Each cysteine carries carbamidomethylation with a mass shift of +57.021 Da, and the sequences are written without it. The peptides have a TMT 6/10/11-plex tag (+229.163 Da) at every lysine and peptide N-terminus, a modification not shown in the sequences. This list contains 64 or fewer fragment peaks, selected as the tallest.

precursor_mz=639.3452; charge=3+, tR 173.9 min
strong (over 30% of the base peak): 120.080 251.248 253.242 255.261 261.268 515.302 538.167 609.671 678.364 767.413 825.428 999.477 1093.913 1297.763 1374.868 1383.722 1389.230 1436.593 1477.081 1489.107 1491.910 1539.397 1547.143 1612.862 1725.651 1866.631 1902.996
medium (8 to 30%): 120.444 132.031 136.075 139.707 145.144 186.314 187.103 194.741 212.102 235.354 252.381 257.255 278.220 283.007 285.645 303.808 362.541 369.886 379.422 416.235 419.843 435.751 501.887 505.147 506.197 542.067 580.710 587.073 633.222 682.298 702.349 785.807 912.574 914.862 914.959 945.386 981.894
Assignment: GEVYFPNIDFEK
How sure: fairly confident, 90%
From protein: Hydrocephalus-inducing protein (MGAL_10B001985, A0A8B6ER63)
Protein positions: 1158-1169
Species: Mytilus galloprovincialis
Residues whose order the peaks leave open: G1-E2, P6-I8, D9-K12
Annotated peaks: y4 767.413, b2 +GE 416.235, b3 +V 515.302, b4 +Y 678.364, b5 +F 825.428, y9-H2O 1383.722, Imm-F 120.080, Imm-Y 136.075

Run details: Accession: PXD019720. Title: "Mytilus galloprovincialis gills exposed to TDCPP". Organism of origin: Mytilus galloprovincialis. Sample details: run type: fraction series; material: gills; mixed conditions: control, solvent control (acetone) and TDCPP 10 µg/L at 7 and 28 days; extract: high pH reversed-phase peptide fraction; fraction: fraction 5. Digestion of the proteins employed trypsin. The spectra were recorded on LTQ Orbitrap Elite.